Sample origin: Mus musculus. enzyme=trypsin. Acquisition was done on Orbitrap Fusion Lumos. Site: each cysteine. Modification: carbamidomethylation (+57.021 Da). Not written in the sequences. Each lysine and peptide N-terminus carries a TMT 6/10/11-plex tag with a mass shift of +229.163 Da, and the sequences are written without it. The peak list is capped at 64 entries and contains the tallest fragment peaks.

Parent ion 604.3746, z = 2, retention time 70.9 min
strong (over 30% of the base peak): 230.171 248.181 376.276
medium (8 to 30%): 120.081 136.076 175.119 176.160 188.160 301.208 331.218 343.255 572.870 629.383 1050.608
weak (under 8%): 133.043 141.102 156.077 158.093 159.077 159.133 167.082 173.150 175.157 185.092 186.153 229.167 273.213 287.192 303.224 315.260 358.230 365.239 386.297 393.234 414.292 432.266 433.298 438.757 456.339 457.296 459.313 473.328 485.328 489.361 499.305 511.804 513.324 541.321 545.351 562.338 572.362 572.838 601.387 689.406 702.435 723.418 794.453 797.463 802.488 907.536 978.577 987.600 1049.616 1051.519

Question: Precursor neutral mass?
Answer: It is 1206.735 Da, since (m/z − 1.00728) × 2 gives that value.

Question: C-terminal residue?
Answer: Arginine, written R.

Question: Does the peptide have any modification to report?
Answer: No, there is none to report.

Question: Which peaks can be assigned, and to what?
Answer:
- y1 +R, 175.119
- y7, 723.418
- y8 +A, 794.453
- y9 +L, 907.536
- b1 +A, 301.208
- b2 +L, 414.292
- b3 +A, 485.328
- b4 +S, 572.362
- b5 +G, 629.383
- y1-17, 158.093
- y5-17, 562.338
- a1, 273.213
- a2, 386.297
- a5, 601.387
- intact tag, 230.171

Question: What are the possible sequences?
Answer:
1) ALASGPPPLR: almost certain

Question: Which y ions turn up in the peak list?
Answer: y1, y7, y8 and y9.

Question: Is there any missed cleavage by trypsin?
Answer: No.

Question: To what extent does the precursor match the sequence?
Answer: Error in ppm: +4.9 (calculated m/z 604.3716).